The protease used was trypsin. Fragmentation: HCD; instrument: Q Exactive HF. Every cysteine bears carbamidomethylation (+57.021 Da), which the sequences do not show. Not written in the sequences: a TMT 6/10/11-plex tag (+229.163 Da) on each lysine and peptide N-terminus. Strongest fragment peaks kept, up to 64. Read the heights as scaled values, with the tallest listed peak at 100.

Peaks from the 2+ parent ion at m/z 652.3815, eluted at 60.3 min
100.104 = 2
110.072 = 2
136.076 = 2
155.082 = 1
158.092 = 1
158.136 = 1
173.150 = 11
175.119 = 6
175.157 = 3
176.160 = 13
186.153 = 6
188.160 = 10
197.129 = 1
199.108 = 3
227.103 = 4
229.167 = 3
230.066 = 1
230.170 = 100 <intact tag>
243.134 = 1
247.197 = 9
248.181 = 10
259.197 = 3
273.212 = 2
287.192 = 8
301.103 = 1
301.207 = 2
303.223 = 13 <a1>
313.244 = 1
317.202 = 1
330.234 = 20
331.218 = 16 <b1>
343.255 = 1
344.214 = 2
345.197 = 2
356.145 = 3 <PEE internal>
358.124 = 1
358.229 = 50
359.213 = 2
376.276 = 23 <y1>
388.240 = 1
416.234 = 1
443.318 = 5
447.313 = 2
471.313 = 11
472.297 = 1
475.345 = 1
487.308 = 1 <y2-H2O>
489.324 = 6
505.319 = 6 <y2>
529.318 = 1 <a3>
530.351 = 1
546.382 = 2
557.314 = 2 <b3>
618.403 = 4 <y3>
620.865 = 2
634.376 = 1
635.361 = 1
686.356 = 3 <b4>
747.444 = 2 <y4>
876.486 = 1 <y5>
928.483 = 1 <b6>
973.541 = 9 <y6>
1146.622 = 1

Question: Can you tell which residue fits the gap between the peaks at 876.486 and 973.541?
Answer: Gap of 97.055 observed, consistent with residue mass 97.053 for proline (P).

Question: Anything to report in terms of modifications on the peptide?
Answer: No, there is none to report.

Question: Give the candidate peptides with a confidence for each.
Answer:
* TPEEIEK	0.99